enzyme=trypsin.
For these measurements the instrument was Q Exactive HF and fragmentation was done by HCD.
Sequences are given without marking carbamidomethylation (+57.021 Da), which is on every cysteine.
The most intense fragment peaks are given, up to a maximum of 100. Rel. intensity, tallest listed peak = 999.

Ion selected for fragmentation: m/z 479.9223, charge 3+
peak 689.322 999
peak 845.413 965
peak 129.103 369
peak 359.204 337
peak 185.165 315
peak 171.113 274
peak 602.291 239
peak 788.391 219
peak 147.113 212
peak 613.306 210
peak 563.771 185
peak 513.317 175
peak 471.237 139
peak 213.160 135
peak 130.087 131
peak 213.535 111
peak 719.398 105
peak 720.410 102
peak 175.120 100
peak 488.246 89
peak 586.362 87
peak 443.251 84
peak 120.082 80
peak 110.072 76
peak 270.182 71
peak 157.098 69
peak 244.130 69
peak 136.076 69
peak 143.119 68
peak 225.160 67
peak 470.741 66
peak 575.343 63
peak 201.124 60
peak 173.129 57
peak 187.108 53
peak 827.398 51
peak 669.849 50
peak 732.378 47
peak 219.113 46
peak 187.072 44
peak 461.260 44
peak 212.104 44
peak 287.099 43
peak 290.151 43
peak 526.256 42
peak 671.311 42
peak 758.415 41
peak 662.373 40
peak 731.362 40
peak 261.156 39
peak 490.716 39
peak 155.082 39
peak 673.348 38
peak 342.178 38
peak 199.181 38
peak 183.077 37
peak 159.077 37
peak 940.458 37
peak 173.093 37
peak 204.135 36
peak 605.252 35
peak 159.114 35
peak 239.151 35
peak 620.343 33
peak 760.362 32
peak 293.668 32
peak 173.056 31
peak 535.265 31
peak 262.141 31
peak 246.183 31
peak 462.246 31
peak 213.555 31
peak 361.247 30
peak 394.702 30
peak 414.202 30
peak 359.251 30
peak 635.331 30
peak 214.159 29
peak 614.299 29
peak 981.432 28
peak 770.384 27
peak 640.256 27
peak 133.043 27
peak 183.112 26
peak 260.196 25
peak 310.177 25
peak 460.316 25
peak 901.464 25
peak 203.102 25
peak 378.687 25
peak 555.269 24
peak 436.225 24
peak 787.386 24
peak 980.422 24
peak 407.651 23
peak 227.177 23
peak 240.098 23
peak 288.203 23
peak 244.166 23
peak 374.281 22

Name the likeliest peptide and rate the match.
1. VLVGEGCHPDKVK: confident

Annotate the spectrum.
147.113: y1; 246.183: y2; 374.281: y3; 586.362: y5; 940.458: y8; 470.741: y8++; 535.265: y9++; 563.771: y10++; 613.306: y11++; 669.849: y12++; 213.160: b2; 129.103: y1-H2O; 130.087: y1-NH3; 526.256: y9-H2O++; 555.269: y10-NH3++; 185.165: a2; 110.072: H immonium; 133.043: C(cam) immonium

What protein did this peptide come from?
Filamin-C isoform X1 (flnca, A0AC58IZ27), residues 781 to 793.

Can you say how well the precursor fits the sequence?
Calculated m/z 479.9221 implies an error of +0.3 ppm.

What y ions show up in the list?
y1, y2, y3, y5, y8, y9, y10, y11 and y12.

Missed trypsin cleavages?
1 left uncut: after K11.